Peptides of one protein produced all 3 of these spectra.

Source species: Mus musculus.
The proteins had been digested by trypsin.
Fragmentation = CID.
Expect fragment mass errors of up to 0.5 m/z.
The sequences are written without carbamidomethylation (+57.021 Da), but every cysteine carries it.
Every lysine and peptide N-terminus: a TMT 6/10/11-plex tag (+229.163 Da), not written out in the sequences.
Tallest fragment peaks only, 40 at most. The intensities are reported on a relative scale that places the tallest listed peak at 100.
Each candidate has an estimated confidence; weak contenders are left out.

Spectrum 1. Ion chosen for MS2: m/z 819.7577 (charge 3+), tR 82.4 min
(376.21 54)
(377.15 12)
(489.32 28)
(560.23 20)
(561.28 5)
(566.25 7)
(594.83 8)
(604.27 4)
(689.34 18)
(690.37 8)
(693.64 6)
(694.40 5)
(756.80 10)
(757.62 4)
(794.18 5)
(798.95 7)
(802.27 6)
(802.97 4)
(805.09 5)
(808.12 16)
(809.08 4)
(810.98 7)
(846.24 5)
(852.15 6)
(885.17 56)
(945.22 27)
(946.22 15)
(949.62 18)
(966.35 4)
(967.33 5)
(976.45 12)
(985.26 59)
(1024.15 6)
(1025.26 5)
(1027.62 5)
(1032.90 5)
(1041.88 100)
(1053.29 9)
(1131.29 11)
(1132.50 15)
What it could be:
  ESITDAVWGSESNYEAIK: near certain, 99%
Ion assignments:
376.21  y1
489.32  y2
560.23  y3
689.34  y4
966.35  y6
1053.29  y7
756.80  y11++
846.24  b6
945.22  b7
1131.29  b8
594.83  b9++
885.17  b14++
985.26  b16++
1041.88  b17++
949.62  b15++ or y15++
377.15  y1 isotope
561.28  y3 isotope
690.37  y4 isotope
946.22  b7 isotope

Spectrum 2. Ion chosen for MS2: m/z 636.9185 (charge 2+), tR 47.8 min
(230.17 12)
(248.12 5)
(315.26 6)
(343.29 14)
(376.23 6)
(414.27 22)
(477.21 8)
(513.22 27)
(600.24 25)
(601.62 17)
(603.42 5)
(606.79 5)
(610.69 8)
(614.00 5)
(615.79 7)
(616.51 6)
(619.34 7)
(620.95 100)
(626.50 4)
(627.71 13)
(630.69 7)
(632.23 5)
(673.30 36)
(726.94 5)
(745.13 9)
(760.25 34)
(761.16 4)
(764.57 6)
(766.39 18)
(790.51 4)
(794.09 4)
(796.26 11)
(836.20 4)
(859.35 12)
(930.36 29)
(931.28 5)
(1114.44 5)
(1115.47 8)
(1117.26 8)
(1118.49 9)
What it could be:
  IAVSPVTK: near certain, 99%
Ion assignments:
376.23  y1
477.21  y2
673.30  y4
760.25  y5
859.35  y6
930.36  y7
343.29  b1
414.27  b2
513.22  b3
600.24  b4
796.26  b6
315.26  a1
627.71  precursor-H2O++
761.16  y5 isotope
931.28  y7 isotope

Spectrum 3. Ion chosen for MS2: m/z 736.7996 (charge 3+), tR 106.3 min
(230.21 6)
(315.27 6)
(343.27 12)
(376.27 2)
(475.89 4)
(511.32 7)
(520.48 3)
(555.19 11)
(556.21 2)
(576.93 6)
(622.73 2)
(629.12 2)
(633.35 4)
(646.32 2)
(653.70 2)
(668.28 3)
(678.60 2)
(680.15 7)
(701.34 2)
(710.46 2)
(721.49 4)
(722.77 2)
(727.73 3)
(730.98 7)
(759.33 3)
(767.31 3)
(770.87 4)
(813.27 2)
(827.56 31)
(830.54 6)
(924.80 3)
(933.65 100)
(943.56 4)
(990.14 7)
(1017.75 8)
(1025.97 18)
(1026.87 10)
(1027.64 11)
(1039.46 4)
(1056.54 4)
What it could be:
  LPDLVNSAILLALNKR: near certain, 99%
Ion assignments:
646.32  y3
759.33  y4
830.54  y5
943.56  y6
1056.54  y7
721.49  y11++
770.87  y12++
827.56  y13++
933.65  y15++
343.27  b1
555.19  b3
668.28  b4
767.31  b5
1039.46  b8
633.35  b10++
1017.75  b15++
511.32  b8-H2O++
315.27  a1
730.98  precursor-H2O+++
556.21  b3 isotope

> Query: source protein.
Nuclear pore complex protein Nup133 (Nup133, Q8R0G9).

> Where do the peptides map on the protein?
IAVSPVTK (127-134), ESITDAVWGSESNYEAIK (317-334), LPDLVNSAILLALNKR (659-674).

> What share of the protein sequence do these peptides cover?
4% of the protein: 42 of 1155 residues.